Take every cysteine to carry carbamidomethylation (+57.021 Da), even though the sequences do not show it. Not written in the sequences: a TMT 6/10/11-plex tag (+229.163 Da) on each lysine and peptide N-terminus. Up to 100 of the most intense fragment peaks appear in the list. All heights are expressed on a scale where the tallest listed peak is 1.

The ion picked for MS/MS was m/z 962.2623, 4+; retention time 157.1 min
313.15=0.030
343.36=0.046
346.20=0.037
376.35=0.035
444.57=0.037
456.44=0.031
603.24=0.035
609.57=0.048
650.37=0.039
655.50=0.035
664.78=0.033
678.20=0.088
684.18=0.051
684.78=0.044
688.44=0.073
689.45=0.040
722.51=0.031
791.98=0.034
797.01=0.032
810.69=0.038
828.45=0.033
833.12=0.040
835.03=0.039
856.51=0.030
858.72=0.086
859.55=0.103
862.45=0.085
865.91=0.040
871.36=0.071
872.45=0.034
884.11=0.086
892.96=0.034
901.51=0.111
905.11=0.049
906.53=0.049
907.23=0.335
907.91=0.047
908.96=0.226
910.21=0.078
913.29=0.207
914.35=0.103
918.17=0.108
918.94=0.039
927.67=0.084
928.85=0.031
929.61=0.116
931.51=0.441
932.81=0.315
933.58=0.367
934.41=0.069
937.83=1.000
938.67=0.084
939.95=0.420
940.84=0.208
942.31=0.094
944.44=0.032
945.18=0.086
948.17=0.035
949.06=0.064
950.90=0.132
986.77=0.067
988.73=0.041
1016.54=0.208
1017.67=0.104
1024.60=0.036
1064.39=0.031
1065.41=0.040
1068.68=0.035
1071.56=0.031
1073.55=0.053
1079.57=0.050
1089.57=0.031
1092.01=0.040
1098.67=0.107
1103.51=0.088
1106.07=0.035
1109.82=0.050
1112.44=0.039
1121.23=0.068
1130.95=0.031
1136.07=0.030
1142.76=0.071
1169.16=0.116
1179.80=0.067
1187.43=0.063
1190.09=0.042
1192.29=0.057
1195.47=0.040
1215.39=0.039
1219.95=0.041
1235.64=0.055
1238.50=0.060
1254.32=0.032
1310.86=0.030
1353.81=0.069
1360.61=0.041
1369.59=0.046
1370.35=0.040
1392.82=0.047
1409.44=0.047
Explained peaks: 937.83 is precursor-H3PO4 4+; 931.51 is y9; 939.95 is b23-H3PO4 3+; 1098.67 is y10; 942.31 is y17 2+; 858.72 is y16 2+ or b20 3+; 862.45 is y23 3+; 927.67 is y26-H2O 3+; 1235.64 is y22 2+; 343.36 is b1; 456.44 is y4
Candidate: LPPGKPGVGDVSRPFS[Phospho]PPIHSSS[Phospho]PPPIAPLAR - more likely than not; else LPPGKPGVGDVSRPFS[Phospho]PPIHS[Phospho]SSPPPIAPLAR - less likely; else LPPGKPGVGDVSRPFS[Phospho]PPIHSS[Phospho]SPPPIAPLAR - less likely
Source protein: SH3-containing GRB2-like protein 3-interacting protein 1 (Sgip1, Q8VD37); Residues: 469-500; Protein's organism: Mus musculus

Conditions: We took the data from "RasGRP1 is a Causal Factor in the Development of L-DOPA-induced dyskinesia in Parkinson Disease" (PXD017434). Sample species: Mus musculus. Digestion: trypsin. Acquisition details: instrument Orbitrap Fusion, fragmentation CID. Low-resolution MS/MS; allow 0.5 m/z on fragment masses.